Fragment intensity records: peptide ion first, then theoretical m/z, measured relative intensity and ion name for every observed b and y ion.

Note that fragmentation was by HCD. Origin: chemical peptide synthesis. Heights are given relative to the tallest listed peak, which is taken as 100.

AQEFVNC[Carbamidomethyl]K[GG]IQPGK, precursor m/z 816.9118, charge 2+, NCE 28
[1433.721]=16 <y11>
[1332.636]=16 <b10>
[1304.678]=17 <y10>
[1204.578]=8 <b9>
[1157.609]=22 <y9>
[1091.494]=4 <b8>
[1058.541]=46 <y8>
[944.498]=14 <y7>
[849.356]=5 <b7>
[784.468]=4 <y6>
[781.393]=3 <y12^2>
[717.364]=8 <y11^2>
[689.325]=3 <b6>
[652.843]=5 <y10^2>
[579.308]=3 <y9^2>
[575.282]=7 <b5>
[542.330]=8 <y5>
[529.774]=2 <y8^2>
[476.214]=14 <b4>
[429.246]=15 <y4>
[329.146]=27 <b3>
[301.187]=100 <y3>
[204.134]=7 <y2>
[200.103]=33 <b2>
[147.113]=6 <y1>

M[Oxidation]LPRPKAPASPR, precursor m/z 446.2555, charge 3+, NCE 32
[823.478]=12 <y8>
[810.465]=5 <b7>
[739.428]=3 <b6>
[598.331]=5 <y6>
[595.362]=8 <y11^2>
[538.820]=100 <y10^2>
[527.294]=32 <y5>
[514.281]=1 <b4>
[490.293]=2 <y9^2>
[430.241]=15 <y4>
[412.243]=2 <y8^2>
[405.736]=3 <b7^2>
[359.204]=8 <y3>
[299.669]=2 <y6^2>
[272.172]=3 <y2>
[264.150]=28 <y5^2>
[261.127]=3 <b2>
[175.119]=3 <y1>

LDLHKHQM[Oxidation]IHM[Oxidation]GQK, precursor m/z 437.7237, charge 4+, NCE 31
[876.407]=3 <y7>
[729.371]=8 <y6>
[703.843]=20 <y11^2>
[635.313]=38 <y10^2>
[616.287]=21 <y5>
[571.266]=34 <y9^2>
[545.601]=100 <y13^3>
[534.594]=7 <b13^3>
[510.258]=10 <b8^2>
[507.259]=69 <y12^3>
[502.736]=7 <y8^2>
[491.908]=5 <b12^3>
[479.228]=23 <y4>
[472.901]=5 <b11^3>
[469.564]=71 <y11^3>
[438.707]=2 <y7^2>
[423.889]=8 <b10^3>
[381.180]=7 <y9^3>
[332.193]=16 <y3>
[308.647]=10 <y5^2>
[275.171]=2 <y2>
[240.134]=8 <b4^2>
[229.118]=41 <b2>
[203.124]=2 <b5^3>
[147.113]=38 <y1>

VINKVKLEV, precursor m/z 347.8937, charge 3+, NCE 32
[829.514]=40 <y7>
[715.471]=62 <y6>
[587.376]=72 <y5>
[554.366]=16 <b5>
[488.308]=100 <y4>
[471.803]=12 <y8^2>
[462.797]=6 <b8^2>
[455.298]=53 <b4>
[415.261]=52 <y7^2>
[360.213]=14 <y3>
[358.239]=18 <y6^2>
[327.203]=8 <b3>
[247.129]=11 <y2>
[213.160]=23 <b2>
[118.086]=96 <y1>

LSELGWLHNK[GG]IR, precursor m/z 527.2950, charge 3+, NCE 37
[1250.712]=4 <y9>
[1137.628]=28 <y8>
[1080.606]=10 <y7>
[894.527]=56 <y6>
[781.443]=100 <y5>
[733.897]=14 <y11^2>
[690.381]=6 <y10^2>
[686.351]=3 <b6>
[644.384]=64 <y4>
[625.859]=20 <y9^2>
[569.317]=31 <y8^2>
[540.807]=9 <y7^2>
[530.341]=14 <y3>
[447.767]=18 <y6^2>
[391.225]=34 <y5^2>
[330.166]=8 <b3>
[288.203]=9 <y2>
[201.123]=13 <b2>
[175.119]=15 <y1>

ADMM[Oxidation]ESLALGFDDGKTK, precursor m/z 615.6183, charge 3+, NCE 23
[1051.542]=4 <y10>
[980.505]=11 <y9>
[887.405]=39 <y16^2>
[867.421]=53 <y8>
[865.343]=22 <b8>
[829.892]=100 <y15^2>
[810.399]=18 <y7>
[794.306]=10 <b7>
[764.372]=89 <y14^2>
[690.854]=64 <y13^2>
[663.331]=18 <y6>
[626.333]=28 <y12^2>
[594.190]=6 <b5>
[582.817]=6 <y11^2>
[548.304]=3 <y5>
[526.275]=11 <y10^2>
[490.756]=17 <y9^2>
[465.147]=11 <b4>
[434.214]=25 <y8^2>
[433.277]=3 <y4>
[405.703]=12 <y7^2>
[332.169]=3 <y6^2>
[318.112]=11 <b3>
[274.656]=3 <y5^2>
[248.160]=3 <y2>
[187.071]=29 <b2>
[147.113]=10 <y1>

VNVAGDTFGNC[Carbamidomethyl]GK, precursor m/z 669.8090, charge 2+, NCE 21
[1239.542]=2 <y12>
[1135.484]=3 <b11>
[1125.499]=37 <y11>
[1026.431]=100 <y10>
[975.453]=2 <b10>
[955.394]=96 <y9>
[898.372]=14 <y8>
[861.410]=2 <b9>
[804.389]=4 <b8>
[783.345]=21 <y7>
[682.298]=15 <y6>
[657.320]=7 <b7>
[620.275]=12 <y12^2>
[563.253]=35 <y11^2>
[556.273]=7 <b6>
[535.229]=19 <y5>
[513.719]=1 <y10^2>
[478.208]=4 <y4>
[441.246]=5 <b5>
[384.224]=33 <b4>
[364.165]=6 <y3>
[313.187]=68 <b3>
[214.119]=90 <b2>
[204.134]=6 <y2>
[147.113]=4 <y1>

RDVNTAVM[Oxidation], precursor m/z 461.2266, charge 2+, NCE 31
[756.400]=40 <b7>
[657.331]=72 <b6>
[586.294]=35 <b5>
[485.247]=10 <b4>
[371.204]=2 <b3>
[329.169]=1 <b6^2>
[293.651]=5 <b5^2>
[272.135]=3 <b2>
[265.122]=31 <y2>
[166.053]=100 <y1>

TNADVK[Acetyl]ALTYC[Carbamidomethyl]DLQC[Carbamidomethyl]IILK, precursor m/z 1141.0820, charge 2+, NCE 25
[1780.934]=26 <y14>
[1610.828]=64 <y13>
[1539.791]=58 <y12>
[1426.707]=100 <y11>
[1325.659]=57 <y10>
[1162.596]=53 <y9>
[1002.565]=5 <y8>
[956.505]=14 <b9>
[940.505]=5 <y15^2>
[890.970]=14 <y14^2>
[855.457]=32 <b8>
[774.454]=5 <y6>
[742.373]=28 <b7>
[671.336]=25 <b6>
[646.396]=18 <y5>
[501.230]=24 <b5>
[486.365]=4 <y4>
[402.162]=21 <b4>
[373.281]=18 <y3>
[260.197]=19 <y2>
[147.113]=3 <y1>